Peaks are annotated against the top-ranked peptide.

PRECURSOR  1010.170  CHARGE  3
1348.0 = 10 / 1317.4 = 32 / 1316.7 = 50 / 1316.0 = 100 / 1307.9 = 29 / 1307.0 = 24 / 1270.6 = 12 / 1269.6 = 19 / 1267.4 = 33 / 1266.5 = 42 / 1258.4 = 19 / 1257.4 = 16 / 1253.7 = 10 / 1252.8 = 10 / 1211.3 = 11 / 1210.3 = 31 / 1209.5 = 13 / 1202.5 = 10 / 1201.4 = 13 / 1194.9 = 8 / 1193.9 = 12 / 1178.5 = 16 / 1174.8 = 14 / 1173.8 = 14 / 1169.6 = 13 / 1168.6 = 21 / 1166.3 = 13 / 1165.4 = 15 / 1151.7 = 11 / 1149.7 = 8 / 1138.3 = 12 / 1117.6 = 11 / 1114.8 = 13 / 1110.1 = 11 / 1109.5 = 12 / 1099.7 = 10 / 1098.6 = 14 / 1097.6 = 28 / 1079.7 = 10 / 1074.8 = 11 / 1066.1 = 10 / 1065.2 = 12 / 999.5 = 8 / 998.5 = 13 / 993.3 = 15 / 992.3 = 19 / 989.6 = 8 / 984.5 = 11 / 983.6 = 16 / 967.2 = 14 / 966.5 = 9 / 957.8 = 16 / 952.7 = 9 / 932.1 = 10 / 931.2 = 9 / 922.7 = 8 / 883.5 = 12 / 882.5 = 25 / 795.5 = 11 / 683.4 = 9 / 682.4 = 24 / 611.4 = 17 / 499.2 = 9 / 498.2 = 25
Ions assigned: 498.2 = y3; 611.4 = y4; 682.4 = y5; 795.5 = y6; 882.5 = y7; 983.6 = y8; 1097.6 = y9; 1168.6 = y10; 1269.6 = y11; 1316.0 = y23 2+; 931.2 = b17 2+; 1117.6 = b21 2+; 1266.5 = b24 2+; 922.7 = b17-NH3 2+; 1065.2 = b20-H2O 2+; 966.5 = b18 2+ or y8-NH3; 499.2 = y3 M+1; 683.4 = y5 M+1; 883.5 = y7 M+1; 984.5 = y8 M+1; 1098.6 = y9 M+1; 1169.6 = y10 M+1; 1270.6 = y11 M+1
Candidate peptides:
* ELGVPIIM(ox)HDYLTGGFTANTSLAIYC(cam)R, probability 99%
Elemental formula: C135H210N34O41S2; Matched intensity: 42%; From protein: Ribulose bisphosphate carboxylase large chain (rbcL, P00877); Residues whose order the peaks leave open: E1-V4, P5-F16, Y25-R27

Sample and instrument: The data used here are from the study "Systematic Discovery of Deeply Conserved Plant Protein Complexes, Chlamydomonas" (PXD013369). The sample originates from Chlamydomonas reinhardtii. Sample details: run type: fraction series; material: whole cells; fraction: 50. Proteins were cut into peptides with trypsin. Fragmentation by CID. Expect fragment mass errors of up to 0.5 m/z.